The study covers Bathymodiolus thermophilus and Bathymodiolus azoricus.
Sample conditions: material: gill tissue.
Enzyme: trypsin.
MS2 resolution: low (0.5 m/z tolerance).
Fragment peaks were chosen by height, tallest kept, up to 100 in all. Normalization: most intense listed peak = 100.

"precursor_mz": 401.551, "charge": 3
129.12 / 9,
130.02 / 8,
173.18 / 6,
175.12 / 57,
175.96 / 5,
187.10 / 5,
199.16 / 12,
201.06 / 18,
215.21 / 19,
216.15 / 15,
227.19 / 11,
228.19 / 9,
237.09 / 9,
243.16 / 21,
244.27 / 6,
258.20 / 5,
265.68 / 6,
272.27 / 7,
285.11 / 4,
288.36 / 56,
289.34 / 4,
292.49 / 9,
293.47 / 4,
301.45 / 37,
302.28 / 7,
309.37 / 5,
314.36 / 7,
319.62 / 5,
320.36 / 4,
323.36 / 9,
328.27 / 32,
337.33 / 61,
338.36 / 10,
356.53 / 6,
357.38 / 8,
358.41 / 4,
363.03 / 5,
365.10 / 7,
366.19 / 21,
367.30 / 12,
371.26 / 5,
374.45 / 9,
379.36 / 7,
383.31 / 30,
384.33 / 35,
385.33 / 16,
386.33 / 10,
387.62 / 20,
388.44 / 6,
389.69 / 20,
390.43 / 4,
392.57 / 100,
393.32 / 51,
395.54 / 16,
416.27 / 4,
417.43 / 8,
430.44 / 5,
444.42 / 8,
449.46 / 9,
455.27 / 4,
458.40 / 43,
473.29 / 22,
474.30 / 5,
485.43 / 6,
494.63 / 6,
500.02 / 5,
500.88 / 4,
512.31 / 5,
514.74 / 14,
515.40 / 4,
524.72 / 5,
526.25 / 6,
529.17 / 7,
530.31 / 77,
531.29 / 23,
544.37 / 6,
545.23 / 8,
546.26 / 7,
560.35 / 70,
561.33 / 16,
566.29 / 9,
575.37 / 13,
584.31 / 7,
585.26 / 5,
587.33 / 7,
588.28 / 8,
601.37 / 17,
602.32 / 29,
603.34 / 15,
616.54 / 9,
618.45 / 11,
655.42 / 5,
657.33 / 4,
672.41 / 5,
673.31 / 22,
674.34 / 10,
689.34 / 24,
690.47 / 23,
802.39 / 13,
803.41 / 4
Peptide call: SKGAEEAEIIR
Match confidence: 99%
Mods: none
Formula: C50H87N15O19
Observed mass: 1201.631 Da
Order taken from the database: S1-E5
Explained peaks: {"530.31": "y4", "337.33": "b7^2", "175.12": "y1", "288.36": "y2", "458.40": "b9^2", "301.45": "y5^2 or b6^2", "328.27": "b7-H2O^2", "383.31": "y3-H2O", "602.32": "b6", "531.29": "y4 isotope", "673.31": "b7", "473.29": "b5", "366.19": "y6^2", "601.37": "y5", "603.34": "b6 isotope", "514.74": "b10^2", "802.39": "b8", "674.34": "b7 isotope", "237.09": "b5^2", "474.30": "b5 isotope", "512.31": "y4-H2O", "455.27": "b5-H2O", "803.41": "b8 isotope"}